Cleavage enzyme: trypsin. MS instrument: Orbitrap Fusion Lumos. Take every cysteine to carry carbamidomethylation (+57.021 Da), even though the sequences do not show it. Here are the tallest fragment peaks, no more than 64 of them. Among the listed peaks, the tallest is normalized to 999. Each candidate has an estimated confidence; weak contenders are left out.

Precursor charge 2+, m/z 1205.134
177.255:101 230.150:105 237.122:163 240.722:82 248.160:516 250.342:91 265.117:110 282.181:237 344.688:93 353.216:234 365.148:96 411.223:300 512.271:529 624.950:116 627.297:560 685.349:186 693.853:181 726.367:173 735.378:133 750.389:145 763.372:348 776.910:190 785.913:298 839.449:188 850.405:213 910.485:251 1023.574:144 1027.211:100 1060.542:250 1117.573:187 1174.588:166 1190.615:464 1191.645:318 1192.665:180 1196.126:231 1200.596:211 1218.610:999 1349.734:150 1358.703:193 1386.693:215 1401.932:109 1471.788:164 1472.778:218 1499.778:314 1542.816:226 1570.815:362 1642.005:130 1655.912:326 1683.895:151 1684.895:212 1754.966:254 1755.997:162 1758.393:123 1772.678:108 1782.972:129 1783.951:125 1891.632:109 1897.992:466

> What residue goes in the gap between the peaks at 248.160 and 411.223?
The separation is 163.063, consistent with tyrosine (Y) at residue mass 163.063.

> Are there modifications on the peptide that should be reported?
None.

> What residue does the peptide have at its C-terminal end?
It is lysine (K).

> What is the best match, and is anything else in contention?
LRGGYSESPLGTPALALVDTYTK
Posterior probability: 99%

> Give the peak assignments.
y(2)-H2O (230.150) | int TY-CO (237.122) | y(2) (248.160) | int TY (265.117) | int PAL (282.181) | int PALA (353.216) | int GGYS (365.148) | y(3) (411.223) | y(4) (512.271) | y(5) (627.297) | b(14)++ (693.853) | y(6) (726.367) | a(7) (735.378) | b(15)++ (750.389) | b(7) (763.372) | b(16)-H2O++ (776.910) | b(16)++ (785.913) | y(7) (839.449) | b(8) (850.405) | y(8) (910.485) | y(9) (1023.574) | b(10) (1060.542) | a(12) (1190.615) | p-H2O++ (1196.126) | b(12)-H2O (1200.596) | b(12) (1218.610) | y(13) (1349.734) | a(14) (1358.703) | b(14) (1386.693) | a(15) (1471.788) | a(15) isotope (1472.778) | b(15) (1499.778) | a(16) (1542.816) | b(16) (1570.815) | a(17) (1655.912) | b(17) (1683.895) | b(17) isotope (1684.895) | a(18) (1754.966) | b(18) (1782.972) | b(19) (1897.992)

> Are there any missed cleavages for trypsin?
1 (after R2).

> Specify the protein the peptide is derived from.
SusC-like TonB-dependent receptor (Fjoh_0403, A5FMY7), residues 694 to 716.

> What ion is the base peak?
m/z 1218.610: b(12), the first 12 residues (LRGGYSESPLGT), charge 1+.